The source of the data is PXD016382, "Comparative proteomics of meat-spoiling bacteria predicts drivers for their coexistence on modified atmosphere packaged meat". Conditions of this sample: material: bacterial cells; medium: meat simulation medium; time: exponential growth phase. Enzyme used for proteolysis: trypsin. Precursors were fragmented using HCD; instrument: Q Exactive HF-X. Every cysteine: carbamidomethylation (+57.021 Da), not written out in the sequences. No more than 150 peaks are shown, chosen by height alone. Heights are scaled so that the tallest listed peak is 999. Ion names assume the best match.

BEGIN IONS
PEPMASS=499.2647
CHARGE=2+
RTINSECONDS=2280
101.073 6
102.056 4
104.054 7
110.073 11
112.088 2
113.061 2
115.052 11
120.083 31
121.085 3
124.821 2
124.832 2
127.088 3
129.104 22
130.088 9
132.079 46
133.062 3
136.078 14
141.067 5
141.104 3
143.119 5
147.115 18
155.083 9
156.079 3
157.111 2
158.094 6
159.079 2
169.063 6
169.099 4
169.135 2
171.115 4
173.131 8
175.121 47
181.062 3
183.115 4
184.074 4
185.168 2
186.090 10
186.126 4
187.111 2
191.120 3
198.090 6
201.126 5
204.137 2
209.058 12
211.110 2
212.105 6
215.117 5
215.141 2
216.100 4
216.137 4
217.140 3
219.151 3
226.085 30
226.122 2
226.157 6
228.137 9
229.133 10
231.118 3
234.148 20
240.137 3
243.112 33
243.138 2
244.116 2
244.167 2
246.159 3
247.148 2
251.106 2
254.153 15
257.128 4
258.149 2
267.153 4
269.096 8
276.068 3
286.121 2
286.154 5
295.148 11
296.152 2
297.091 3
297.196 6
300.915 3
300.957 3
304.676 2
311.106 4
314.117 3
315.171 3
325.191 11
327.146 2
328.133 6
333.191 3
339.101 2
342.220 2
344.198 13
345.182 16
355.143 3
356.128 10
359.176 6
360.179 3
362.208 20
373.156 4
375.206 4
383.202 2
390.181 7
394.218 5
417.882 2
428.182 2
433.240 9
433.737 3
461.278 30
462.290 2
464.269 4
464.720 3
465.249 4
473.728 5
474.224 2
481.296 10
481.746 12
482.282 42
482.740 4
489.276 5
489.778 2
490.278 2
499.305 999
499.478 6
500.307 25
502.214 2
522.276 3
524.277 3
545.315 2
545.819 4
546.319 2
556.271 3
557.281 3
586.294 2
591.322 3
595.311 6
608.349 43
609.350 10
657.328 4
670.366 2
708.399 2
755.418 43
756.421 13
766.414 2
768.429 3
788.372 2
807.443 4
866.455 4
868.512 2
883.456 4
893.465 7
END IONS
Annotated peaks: y1 +K at 147.115, y2 +S at 234.148, y3 +Q at 362.208, y4 +V at 461.278, y5 +F at 608.349, y5(2+) at 304.676, y6 +F at 755.418, b2 +NQ at 243.112, b3 +F at 390.181, y1-18 at 129.104, y1-17 at 130.088, y2-18 at 216.137, y3-18 at 344.198, y3-17 at 345.182, y5-17 at 591.322, y7-17 at 866.455, y7-18(2+) at 433.240, b2-17 at 226.085, b3-17 at 373.156, a2 at 215.117, int VQS at 315.171, int FVQ at 375.206, int FFV at 394.218, int QFFV at 522.276, immonium Q at 101.073, immonium F at 120.083, immonium F M+1 at 121.085, b2 M+1 at 244.116, y7-18(2+) M+1 at 433.737, y5 M+1 at 609.350, y6 M+1 at 756.421
Likeliest peptide: NQFFVQSK - 0.99
Monoisotopic mass: 996.5029 Da; Explained intensity: 20%; Bond coverage: 6 of 7; Protein's organism: Carnobacterium divergens; Residues the ladder does not order: N1-Q2